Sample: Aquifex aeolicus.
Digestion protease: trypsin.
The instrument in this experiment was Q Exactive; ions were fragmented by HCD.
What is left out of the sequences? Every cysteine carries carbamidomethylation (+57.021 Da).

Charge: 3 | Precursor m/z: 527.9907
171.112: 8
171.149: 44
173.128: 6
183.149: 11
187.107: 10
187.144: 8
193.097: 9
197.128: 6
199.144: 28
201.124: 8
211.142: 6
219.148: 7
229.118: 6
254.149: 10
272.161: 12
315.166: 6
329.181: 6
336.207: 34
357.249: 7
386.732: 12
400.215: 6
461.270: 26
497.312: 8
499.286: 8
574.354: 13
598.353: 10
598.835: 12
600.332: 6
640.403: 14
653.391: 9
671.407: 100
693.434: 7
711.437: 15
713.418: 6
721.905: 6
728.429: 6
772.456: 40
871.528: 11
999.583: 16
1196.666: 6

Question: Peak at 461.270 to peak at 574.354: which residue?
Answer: With a residue mass of 113.084, leucine or isoleucine (L/I) matches the gap of 113.084.

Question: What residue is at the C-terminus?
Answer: Lysine, K.

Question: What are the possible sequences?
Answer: VVITGIGAVTPLGTGVK
Estimated probability: 99%
Could also be: none found

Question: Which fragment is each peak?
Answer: int. GI 171.112; a2 171.149; int. VT-CO 173.128; int. PL-CO 183.149; b2 199.144; int. VT 201.124; int. PL 211.142; int. ITG-H2O 254.149; int. ITG 272.161; int. GTGV 315.166; int. TGIG 329.181; y7 2+ 336.207; y8 2+ 386.732; y5 461.270; y6 574.354; b7 640.403; y7-H2O 653.391; y7 671.407; b8-H2O 693.434; b8 711.437; y8 772.456; y9 871.528; y11 999.583

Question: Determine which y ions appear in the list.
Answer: y5, y6, y7, y8, y9 and y11.

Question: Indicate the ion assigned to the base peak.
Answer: The signal at m/z 671.407 is annotated y7: the last 7 residues (PLGTGVK), charge 1+.

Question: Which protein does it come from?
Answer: 3-oxoacyl-[acyl-carrier-protein] synthase 2 (fabF, O67612), residues 5 to 21.